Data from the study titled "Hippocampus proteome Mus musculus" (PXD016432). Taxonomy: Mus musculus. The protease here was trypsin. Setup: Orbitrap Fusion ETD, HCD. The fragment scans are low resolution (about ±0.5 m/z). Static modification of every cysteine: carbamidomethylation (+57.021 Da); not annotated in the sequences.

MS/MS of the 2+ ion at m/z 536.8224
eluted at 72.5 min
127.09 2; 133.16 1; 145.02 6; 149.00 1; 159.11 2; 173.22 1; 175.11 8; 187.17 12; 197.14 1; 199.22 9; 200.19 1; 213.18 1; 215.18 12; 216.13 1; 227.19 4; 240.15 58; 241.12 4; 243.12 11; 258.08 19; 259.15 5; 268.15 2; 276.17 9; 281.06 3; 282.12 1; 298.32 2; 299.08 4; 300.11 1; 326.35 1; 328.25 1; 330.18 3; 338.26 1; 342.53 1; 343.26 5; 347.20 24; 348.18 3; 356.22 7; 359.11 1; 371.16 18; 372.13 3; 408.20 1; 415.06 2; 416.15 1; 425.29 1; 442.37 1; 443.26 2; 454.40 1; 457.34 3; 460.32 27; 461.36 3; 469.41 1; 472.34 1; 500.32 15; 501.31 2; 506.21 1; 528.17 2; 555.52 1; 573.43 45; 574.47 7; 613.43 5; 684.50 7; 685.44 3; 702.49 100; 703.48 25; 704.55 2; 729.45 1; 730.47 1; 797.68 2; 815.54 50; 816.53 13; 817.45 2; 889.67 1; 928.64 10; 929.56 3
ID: [Carbamyl]-TLIEILATR
How sure: 0.90
Not ruled out: nothing close
PTMs: carbamylation on the N-terminus
Elemental formula: C47H85N13O15
Calculated monoisotopic mass: 1071.6288 Da
Explained intensity: 79%
Cleavages seen: 8 of 8
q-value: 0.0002
Residues whose order the peaks leave open: none
Fragment assignments: b1 = 145.02 | y1 = 175.11 | b2-H2O = 240.15 | b2 = 258.08 | y2 = 276.17 | y3-NH3 = 330.18 | a3 = 343.26 | y3 = 347.20 | b3 = 371.16 | b3+i = 372.13 | y4 = 460.32 | y4+i = 461.36 | b4 = 500.32 | b4+i = 501.31 | y5 = 573.43 | y5+i = 574.47 | b5 = 613.43 | y6-H2O = 684.50 | y6 = 702.49 | y6+i = 703.48 | y7 = 815.54 | y7+i = 816.53 | y8 = 928.64 | y8+i = 929.56